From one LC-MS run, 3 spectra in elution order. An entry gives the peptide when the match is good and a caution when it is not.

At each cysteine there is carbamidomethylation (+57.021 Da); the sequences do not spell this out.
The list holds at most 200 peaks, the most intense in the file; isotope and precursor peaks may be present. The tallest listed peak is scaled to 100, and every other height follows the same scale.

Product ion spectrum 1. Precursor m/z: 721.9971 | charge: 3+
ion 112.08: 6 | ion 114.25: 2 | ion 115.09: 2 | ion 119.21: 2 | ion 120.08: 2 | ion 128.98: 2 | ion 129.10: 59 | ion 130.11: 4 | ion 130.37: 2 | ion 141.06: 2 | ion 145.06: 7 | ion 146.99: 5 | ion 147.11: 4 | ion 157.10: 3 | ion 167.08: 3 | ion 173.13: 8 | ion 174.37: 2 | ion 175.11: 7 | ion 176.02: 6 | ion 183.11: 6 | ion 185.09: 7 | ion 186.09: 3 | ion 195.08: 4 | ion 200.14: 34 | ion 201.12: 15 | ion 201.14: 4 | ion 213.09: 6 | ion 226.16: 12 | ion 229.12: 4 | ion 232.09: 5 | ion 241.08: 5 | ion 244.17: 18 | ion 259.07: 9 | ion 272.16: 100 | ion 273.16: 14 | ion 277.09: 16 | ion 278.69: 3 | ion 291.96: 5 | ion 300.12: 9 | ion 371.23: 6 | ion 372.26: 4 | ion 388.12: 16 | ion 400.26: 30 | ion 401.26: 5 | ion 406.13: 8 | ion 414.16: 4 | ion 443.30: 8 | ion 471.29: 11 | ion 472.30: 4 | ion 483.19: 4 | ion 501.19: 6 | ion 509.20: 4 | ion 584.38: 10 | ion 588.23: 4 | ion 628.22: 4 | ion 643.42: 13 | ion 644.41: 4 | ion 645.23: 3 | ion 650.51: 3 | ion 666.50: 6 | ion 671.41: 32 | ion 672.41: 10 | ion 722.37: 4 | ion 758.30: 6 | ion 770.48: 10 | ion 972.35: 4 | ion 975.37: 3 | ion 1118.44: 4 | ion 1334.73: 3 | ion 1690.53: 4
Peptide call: SGSPSDNSGAEEM(ox)EVSLAK(fo)PK (confidence 90%)
Calculated mass: 2162.9638 Da
Error: +2.6 ppm
Backbone bonds with an ion: 9 of 20
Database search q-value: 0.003
Annotated peaks: 147.11 y1; 244.17 y2; 400.26 y3; 471.29 y4; 584.38 y5; 671.41 y6; 770.48 y7; 145.06 b2; 232.09 b3; 129.10 y1-H2O; 226.16 y2-H2O; 628.22 b7-NH3; 972.35 b11-NH3; 272.16 internal SLA; 300.12 internal PSD; 371.23 internal VSLA; 388.12 internal EEM(ox)-H2O; 406.13 internal EEM(ox); 414.16 internal PSDN; 501.19 internal PSDNS; 130.11 y1-H2O iso1; 273.16 internal SLA iso1; 401.26 y3 iso1; 472.30 y4 iso1; 672.41 y6 iso1

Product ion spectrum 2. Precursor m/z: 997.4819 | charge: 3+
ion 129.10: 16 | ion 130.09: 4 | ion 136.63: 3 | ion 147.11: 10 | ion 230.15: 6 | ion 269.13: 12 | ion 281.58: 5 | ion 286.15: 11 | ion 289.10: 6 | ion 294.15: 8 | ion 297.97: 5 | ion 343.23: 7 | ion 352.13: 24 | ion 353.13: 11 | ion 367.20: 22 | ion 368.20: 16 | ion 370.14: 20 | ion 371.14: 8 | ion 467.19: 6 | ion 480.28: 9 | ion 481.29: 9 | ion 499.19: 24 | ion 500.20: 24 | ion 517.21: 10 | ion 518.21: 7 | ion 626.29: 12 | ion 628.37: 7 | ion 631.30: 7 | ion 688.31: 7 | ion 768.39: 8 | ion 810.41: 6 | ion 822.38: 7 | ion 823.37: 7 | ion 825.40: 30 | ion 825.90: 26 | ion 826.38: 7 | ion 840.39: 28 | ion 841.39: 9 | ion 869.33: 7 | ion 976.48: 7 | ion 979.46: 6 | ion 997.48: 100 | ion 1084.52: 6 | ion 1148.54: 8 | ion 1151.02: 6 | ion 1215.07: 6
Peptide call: ERPQDVDQREAPLN(deam)NFSVAQCQLM(ox)K (confidence 55%); alternatively ERPQDVDQ(deam)REAPLNNFSVAQCQLM(ox)K (confidence 25%)
Positional isomers that this scan does not fully resolve.
Annotated peaks for the leading candidate: 147.11 y1; 294.15 y2; 286.15 b2; 626.29 b5; 840.39 b7; 825.40 b14^2; 1084.52 b19^2; 129.10 y1-H2O; 130.09 y1-NH3; 230.15 y2-CH4SO; 343.23 y3-CH4SO; 269.13 b2-NH3; 822.38 b7-H2O; 825.90 b14^2 iso1; 841.39 b7 iso1

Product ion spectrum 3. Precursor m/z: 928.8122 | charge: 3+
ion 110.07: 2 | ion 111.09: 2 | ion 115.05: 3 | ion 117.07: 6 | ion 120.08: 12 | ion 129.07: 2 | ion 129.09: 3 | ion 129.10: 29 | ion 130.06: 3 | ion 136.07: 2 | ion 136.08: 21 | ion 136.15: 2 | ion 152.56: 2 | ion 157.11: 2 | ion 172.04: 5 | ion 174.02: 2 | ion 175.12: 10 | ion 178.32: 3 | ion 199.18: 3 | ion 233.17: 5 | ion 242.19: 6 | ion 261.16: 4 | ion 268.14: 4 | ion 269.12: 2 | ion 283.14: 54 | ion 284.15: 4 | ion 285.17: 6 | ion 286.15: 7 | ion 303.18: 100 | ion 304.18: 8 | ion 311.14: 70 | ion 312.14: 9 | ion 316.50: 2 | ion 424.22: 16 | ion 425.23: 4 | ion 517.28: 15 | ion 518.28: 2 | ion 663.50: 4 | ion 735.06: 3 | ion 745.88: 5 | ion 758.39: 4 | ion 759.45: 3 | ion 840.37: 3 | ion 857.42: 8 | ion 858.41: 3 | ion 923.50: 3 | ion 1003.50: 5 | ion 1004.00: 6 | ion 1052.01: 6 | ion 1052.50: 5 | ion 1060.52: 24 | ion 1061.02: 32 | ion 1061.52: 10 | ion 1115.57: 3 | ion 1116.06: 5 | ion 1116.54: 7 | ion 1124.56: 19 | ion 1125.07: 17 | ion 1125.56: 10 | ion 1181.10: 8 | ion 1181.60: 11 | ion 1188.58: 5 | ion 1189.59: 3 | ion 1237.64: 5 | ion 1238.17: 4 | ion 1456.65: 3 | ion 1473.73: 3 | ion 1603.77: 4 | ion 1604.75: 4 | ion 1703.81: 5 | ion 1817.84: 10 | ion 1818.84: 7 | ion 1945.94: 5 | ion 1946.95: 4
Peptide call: YFLLKND(-h2o)GTFIGYKERPQDVDQR (confidence 30%); alternatively YFLLKNDGT(-h2o)FIGYKERPQDVDQR (confidence 10%)
Positional isomers that this scan does not fully resolve.
Annotated peaks for the leading candidate: 175.12 y1; 303.18 y2; 517.28 y4; 857.42 y7; 745.88 y12^2; 1003.50 y17^2; 1060.52 y18^2; 1124.56 y19^2; 1181.10 y20^2; 1237.64 y21^2; 311.14 b2; 424.22 b3; 285.17 y2-H2O; 286.15 y2-NH3; 1473.73 y12-NH3; 1052.01 y18-NH3^2; 1115.57 y19-H2O^2; 1116.06 y19-NH3^2; 283.14 a2; 233.17 internal FL-CO; 242.19 internal LK; 261.16 internal FL; 120.08 immonium F; 136.08 immonium Y; 284.15 a2 iso1; 304.18 y2 iso1; 312.14 b2 iso1; 425.23 b3 iso1; 518.28 y4 iso1; 1004.00 y17^2 iso1; 1052.50 y18-NH3^2 iso1; 1061.02 y18^2 iso1; 1061.52 y18^2 iso2; 1125.07 y19^2 iso1; 1125.56 y19^2 iso2; 1181.60 y20^2 iso1

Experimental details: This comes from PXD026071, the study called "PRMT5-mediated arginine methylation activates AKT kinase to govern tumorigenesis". Sample organism: Homo sapiens. Conditions of this sample: strain: HEK293T; material: cells; genotype: HA-AKT1 overexpression; time: 48 h post transfection; extract: HA immunoprecipitation, AKT1 gel band. The proteins had been digested by trypsin. Mass spectrometer: Orbitrap Fusion Lumos. Fragmentation method: HCD.